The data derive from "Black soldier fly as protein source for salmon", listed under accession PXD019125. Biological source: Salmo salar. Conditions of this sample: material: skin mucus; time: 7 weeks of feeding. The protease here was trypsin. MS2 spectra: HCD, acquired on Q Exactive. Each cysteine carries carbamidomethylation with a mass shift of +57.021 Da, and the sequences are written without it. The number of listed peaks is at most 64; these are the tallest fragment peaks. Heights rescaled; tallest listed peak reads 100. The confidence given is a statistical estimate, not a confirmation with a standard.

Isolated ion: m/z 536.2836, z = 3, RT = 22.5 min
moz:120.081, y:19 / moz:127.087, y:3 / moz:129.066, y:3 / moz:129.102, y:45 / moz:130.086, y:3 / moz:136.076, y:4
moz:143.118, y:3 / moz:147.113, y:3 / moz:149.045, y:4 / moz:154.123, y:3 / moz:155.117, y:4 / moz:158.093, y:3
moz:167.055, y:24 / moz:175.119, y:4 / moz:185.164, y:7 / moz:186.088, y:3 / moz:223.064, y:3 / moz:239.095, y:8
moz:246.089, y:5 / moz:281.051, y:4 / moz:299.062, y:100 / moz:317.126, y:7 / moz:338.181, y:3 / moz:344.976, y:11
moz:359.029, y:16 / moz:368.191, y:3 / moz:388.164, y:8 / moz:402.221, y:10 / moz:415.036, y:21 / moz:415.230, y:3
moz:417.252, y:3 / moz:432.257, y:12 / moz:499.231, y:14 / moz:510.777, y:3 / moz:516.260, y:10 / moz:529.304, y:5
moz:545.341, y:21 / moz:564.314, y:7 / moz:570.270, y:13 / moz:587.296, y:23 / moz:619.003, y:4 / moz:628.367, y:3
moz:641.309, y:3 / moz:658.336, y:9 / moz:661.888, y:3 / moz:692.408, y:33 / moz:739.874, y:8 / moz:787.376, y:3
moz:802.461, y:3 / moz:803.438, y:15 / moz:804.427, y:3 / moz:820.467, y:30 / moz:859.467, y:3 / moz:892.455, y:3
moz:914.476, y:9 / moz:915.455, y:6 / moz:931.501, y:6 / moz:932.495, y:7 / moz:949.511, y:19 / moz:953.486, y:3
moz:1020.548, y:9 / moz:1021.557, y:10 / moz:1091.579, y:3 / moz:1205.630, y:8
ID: KAAMNAAEQFIREK
Match confidence: 99%
Other candidates: n/a
PTMs: none
Molecular formula: C69H115N21O21S
Calculated mass: 1605.8297 Da
Intensity explained: 57%
Protein: Gelsolin (LOC106584171, A0A1S3PAL0)
Protein positions: 299-312
Species: Salmo salar
Residues whose order the peaks leave open: A2-M4, R12-E13
Fragment matches:
120.081: imm(F)
127.087: b3-H2O 2+
129.102: y1-H2O
130.086: y1-NH3
147.113: y1
158.093: NA-CO internal
186.088: NA internal
246.089: MN internal
317.126: AMN internal
388.164: AAMN internal
402.221: b4
415.230: y3-NH3
432.257: y3
499.231: b5-NH3
510.777: y8 2+
516.260: b5
545.341: y4
570.270: b6-NH3
587.296: b6
641.309: b7-NH3
658.336: b7
692.408: y5
739.874: y13 2+
787.376: b8
802.461: y6-H2O
803.438: y6-NH3
820.467: y6
931.501: y7-H2O
949.511: y7
1020.548: y8
1021.557: y8 isotope
1091.579: y9
1205.630: y10